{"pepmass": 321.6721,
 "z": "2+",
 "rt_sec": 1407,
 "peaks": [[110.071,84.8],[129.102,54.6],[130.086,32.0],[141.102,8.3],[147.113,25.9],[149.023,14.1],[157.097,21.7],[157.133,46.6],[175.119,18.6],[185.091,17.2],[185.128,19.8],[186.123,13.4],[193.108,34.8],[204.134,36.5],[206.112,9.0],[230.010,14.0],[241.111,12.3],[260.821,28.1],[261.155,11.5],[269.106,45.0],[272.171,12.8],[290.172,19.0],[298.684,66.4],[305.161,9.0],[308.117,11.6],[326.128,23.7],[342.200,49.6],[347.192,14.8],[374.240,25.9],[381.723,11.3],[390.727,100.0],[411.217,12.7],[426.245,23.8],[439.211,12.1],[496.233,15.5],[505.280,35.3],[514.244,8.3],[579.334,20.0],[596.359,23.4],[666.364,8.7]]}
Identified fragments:
110.071  Imm-H
129.102  y1-H2O
269.106  b2
204.134  y2
505.280  y5
130.086  y1-NH3
147.113  y1
374.240  y4
326.128  b3
496.233  b5
186.123  y2-H2O
411.217  a4
241.111  a2
439.211  b4
308.117  b3-H2O
Plausible peptides:
1. HMGIGK (98%)
Elemental formula: C27H47N9O7S
Theoretical neutral mass: 641.3319 Da
Error: -3.5 ppm
Intensity explained: 42%
Cleavages seen: 5 of 5
From protein: Large ribosomal subunit protein eL19 (RPL19, P84098)
Taxon: Homo sapiens
Measured neutral mass: 641.330 Da
Residues whose order the peaks leave open: none

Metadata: The sample analysed here came from Homo sapiens. The protease here was trypsin. Peptides were fragmented with HCD.